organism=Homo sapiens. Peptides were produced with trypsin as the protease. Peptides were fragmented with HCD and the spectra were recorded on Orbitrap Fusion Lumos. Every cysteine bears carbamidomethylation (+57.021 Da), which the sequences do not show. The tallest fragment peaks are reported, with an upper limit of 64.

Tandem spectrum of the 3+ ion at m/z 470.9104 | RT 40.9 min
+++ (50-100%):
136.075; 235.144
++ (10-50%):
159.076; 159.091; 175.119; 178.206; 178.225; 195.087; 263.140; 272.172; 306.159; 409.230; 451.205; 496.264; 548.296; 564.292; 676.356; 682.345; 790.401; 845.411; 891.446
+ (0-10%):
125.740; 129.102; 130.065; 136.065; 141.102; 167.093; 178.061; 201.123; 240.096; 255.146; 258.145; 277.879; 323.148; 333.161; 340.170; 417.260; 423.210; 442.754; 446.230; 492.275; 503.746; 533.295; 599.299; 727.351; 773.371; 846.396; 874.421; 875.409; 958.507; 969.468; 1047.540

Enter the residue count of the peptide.
A total of 11 residues.

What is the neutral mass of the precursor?
It is 1409.709 Da, since (m/z − 1.00728) × 3 gives that value.

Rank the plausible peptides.
YVTGVTNQK(+114.04)MR, secure

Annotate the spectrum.
136.08: Imm-Y | 159.08: internal TG | 175.12: y1 | 201.12: internal VT | 235.14: a2 | 258.15: internal VTG | 263.14: b2 | 306.16: y2 | 446.23: y6^2 | 548.30: y3 | 676.36: y4 | 773.37: y5-NH3 | 790.40: y5 | 845.41: b8-H2O | 846.40: b8-NH3 | 874.42: y6-NH3 | 891.45: y6 | 1047.54: y8

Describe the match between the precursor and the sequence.
The error is +0.6 ppm relative to the theoretical m/z of 470.9101.

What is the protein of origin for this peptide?
Angiomotin (AMOT, Q4VCS5), residues 132 to 142.

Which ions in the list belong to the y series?
y1, y2, y3, y4, y5, y6 and y8.

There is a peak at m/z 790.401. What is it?
Identity of m/z 790.401: y5 - the last 5 residues (NQKMR), charge 1+.